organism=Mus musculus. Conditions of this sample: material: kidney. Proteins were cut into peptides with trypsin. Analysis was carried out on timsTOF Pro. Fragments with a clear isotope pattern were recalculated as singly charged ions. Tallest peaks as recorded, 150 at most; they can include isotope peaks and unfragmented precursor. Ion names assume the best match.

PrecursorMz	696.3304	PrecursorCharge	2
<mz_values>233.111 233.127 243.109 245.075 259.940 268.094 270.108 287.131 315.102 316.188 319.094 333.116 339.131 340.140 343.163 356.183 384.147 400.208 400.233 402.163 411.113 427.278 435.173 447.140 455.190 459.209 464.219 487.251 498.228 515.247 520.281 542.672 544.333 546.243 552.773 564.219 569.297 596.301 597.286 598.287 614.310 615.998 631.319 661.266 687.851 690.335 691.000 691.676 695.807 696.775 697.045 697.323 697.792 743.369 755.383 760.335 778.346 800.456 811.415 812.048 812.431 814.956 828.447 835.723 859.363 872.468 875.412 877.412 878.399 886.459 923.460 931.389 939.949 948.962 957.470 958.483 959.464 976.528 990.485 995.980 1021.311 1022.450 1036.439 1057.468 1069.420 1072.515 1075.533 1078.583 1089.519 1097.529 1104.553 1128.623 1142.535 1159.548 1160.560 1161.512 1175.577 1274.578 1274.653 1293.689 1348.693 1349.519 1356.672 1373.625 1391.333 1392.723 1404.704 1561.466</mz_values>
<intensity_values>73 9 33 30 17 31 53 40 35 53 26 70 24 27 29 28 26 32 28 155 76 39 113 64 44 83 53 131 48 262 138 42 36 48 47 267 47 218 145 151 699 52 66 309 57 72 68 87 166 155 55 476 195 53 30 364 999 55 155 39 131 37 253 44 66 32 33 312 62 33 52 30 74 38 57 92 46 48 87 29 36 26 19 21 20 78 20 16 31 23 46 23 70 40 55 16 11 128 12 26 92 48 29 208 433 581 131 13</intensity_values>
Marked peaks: 233.11 -> y2+, 245.08 -> internal ED, 270.11 -> b3-H2O+, 384.15 -> b4-H2O+, 402.16 -> b4+, 435.17 -> y4+, 459.21 -> internal K[+86.0368]ED, 487.25 -> a5+, 498.23 -> b5-NH3+, 515.25 -> b5+, 546.24 -> internal K[+86.0368]EDS, 552.77 -> y9++, 564.22 -> y5+, 596.30 -> b6-H2O+, 597.29 -> b6-NH3+, 614.31 -> b6+, 760.34 -> y6-H2O+, 778.35 -> y6+, 800.46 -> a7+, 811.42 -> b7-NH3+, 828.45 -> b7+, 877.41 -> y7+, 990.49 -> y8+, 1072.52 -> b9+, 1104.55 -> y9+, 1142.54 -> b10-NH3+, 1159.55 -> b10+, 1160.56 -> b10+ isotope, 1175.58 -> y10+, 1274.58 -> b11+
ID: DTANLVK[+86.0368]EDSDV
Conf.: 90%
Could also be: none
Modifications: hydroxyisobutyrylation on K7; Molecular formula: C57H94N14O26; Explained intensity: 47%; Backbone bonds with an ion: 10 of 11; Measured neutral mass: 1390.646 Da; Residues whose order the peaks leave open: D1-T2